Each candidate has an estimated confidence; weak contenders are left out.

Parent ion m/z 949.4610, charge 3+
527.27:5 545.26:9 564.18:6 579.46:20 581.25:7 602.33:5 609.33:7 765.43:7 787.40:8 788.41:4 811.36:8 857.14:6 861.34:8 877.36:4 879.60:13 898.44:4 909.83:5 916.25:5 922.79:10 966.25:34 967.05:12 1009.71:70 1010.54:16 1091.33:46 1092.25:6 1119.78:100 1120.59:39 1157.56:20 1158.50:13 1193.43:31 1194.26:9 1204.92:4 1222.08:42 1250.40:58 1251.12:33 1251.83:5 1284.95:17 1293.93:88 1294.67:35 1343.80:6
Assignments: 579.46 y11++, 609.33 b6, 787.40 y15++, 811.36 b8-H2O, 898.44 b9-H2O, 916.25 b9, 966.25 y18++, 1009.71 y19++, 1091.33 y20++, 1119.78 y21++, 1157.56 y11, 1158.50 y11 iso1, 1193.43 y22++, 1222.08 y23++, 1250.40 y24++, 1293.93 y25++
Proposed peptide: M[+15.9949]LSGGFGYSPFLSITDGNMPATRPASR [90%]
Modified residues: oxidation on M1; Theoretical neutral mass: 2845.3527 Da; Explained intensity: 67%; Bonds covered: 10 of 26; Neutral mass: 2845.361 Da

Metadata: The study covers Mus musculus and Rattus norvegicus. Sample conditions: material: brain membrane fraction; treatment: affinity purification with anti-NRX1A; method: Orbitrap Elite, CID top10. Enzyme: trypsin. Fragment m/z values are accurate only to about 0.5.